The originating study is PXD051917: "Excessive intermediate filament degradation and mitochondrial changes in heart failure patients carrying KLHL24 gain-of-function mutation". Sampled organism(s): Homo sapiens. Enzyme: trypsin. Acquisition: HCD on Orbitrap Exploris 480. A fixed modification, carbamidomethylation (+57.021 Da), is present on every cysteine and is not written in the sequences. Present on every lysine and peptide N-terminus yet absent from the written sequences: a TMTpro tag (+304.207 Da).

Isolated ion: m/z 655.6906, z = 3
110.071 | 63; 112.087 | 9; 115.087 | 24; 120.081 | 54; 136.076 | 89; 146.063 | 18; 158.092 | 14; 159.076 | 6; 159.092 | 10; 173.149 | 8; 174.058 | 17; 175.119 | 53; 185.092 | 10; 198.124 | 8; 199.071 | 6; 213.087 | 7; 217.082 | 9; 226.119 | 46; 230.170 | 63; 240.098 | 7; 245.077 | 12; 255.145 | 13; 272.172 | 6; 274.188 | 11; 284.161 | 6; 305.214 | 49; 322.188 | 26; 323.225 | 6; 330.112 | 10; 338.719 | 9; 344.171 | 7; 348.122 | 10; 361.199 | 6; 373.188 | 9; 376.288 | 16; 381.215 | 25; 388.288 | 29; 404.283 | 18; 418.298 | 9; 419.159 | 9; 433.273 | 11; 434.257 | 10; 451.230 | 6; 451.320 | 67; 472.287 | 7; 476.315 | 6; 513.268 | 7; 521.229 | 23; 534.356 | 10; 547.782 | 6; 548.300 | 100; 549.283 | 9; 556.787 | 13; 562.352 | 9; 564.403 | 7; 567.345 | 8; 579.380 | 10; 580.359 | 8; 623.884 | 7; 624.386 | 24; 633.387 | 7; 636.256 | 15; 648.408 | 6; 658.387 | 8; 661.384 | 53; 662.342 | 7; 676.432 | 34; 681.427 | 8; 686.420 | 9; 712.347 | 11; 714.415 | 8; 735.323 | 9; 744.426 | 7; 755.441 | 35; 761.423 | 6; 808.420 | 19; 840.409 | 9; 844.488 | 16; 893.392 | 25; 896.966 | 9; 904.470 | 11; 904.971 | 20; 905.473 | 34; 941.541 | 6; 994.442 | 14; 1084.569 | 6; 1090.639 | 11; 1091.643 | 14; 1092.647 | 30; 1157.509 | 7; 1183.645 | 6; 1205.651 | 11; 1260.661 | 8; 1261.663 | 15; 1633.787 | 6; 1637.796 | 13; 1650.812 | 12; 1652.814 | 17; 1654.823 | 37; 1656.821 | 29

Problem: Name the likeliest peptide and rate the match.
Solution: EDYAGLKEEFR, 0.98

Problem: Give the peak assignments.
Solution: 175.12 [y1], 322.19 [y2], 451.23 [y3], 226.12 [y3^2], 434.26 [b1], 549.28 [b2], 712.35 [b3], 840.41 [b5], 158.09 [y1-NH3], 112.09 [immonium R-NH3], 120.08 [immonium F], 136.08 [immonium Y], 305.21 [intact tag]

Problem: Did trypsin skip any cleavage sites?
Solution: The number of missed sites is 1: after K7.

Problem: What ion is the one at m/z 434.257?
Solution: mz=434.257; ion=b1; description=the first residue (E), charge 1+

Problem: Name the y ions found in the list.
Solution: y1, y2 and y3.